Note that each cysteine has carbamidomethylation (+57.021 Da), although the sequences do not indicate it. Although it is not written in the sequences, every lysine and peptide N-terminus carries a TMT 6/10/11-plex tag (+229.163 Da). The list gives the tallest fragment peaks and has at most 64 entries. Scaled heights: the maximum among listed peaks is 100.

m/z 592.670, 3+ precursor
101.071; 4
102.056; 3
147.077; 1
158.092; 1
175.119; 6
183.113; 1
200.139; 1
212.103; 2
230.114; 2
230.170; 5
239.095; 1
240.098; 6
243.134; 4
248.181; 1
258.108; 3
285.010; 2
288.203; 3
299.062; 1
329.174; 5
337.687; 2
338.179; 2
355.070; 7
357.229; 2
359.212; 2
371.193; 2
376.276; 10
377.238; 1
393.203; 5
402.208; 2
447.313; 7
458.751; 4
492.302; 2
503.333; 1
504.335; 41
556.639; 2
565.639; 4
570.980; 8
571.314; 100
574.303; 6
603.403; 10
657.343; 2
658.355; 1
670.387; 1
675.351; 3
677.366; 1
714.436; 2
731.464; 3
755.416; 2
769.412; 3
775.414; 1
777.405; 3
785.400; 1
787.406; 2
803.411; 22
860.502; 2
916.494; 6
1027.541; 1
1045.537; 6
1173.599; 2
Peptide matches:
  QSETQIEQVGAK | very high
Mods: only the fixed ones
Molecular formula: C70[13C]8H132N18[15N]2O26
Bond coverage: 9 of 11
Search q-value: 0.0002
Source protein: Ketol-acid reductoisomerase (NADP(+)) (ilvC, A0A6P1ZGI2)
Residues: 307-318
Observed mass: 1774.988 Da
Order not shown by the fragments: Q1-E3
Assignments: 376.276 y1, 447.313 y2, 504.335 y3, 603.403 y4, 731.464 y5, 860.502 y6, 574.303 b3, 675.351 b4, 803.411 b5, 916.494 b6, 1045.537 b7, 1173.599 b8, 714.436 y5-NH3, 657.343 b4-H2O, 785.400 b5-H2O, 775.414 a5, 371.193 int(QIE), 101.071 imm(Q), 102.056 imm(E), 230.170 cleaved tag

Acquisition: Species: Oceanidesulfovibrio marinus. Recorded for this sample: run type: fraction series; strain: CS1; material: cells. Proteolytic enzyme: trypsin. Setup: Q Exactive Plus, HCD.